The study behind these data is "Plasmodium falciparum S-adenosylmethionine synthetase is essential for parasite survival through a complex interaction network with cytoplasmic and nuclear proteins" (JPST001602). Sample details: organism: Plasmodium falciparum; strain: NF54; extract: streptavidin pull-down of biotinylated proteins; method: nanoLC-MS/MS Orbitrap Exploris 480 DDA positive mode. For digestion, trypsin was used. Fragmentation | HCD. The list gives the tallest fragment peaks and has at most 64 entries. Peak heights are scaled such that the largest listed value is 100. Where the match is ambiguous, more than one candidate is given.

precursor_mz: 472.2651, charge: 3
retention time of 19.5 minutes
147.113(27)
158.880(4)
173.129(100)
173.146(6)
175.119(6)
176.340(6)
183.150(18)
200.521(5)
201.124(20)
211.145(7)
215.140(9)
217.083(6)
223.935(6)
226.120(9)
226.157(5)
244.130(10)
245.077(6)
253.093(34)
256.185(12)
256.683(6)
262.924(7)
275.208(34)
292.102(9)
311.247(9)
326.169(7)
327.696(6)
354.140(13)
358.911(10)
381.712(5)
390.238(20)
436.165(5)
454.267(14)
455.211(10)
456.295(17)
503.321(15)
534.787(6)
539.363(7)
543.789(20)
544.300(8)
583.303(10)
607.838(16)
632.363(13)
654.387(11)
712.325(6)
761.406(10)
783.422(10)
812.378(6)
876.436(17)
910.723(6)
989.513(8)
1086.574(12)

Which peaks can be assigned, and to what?
147.113 is y1, 173.129 is a2, 183.150 is int(PI-CO), 201.124 is b2, 211.145 is int(PI), 217.083 is int(DE-CO), 226.157 is int(KP), 244.130 is int(DK), 245.077 is int(DE), 275.208 is y2, 327.696 is b6(2+), 390.238 is y3, 454.267 is int(KPID), 503.321 is y4, 534.787 is y9-H2O(2+), 539.363 is b5, 543.789 is y9(2+), 607.838 is y10(2+), 632.363 is y5, 654.387 is b6, 761.406 is y6, 783.422 is b7, 876.436 is y7, 989.513 is y8, 1086.574 is y9

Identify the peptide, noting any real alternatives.
#1 SLKPIDEEIDKK (prob. 99%)

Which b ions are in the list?
b2, b5, b6 and b7.

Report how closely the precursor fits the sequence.
The deviation from the calculated m/z of 472.2644 is +1.4 ppm.

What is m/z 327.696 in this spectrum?
The signal at m/z 327.696 is annotated b6(2+): the first 6 residues (SLKPID), charge 2+.

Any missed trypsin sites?
1 missed: after K11.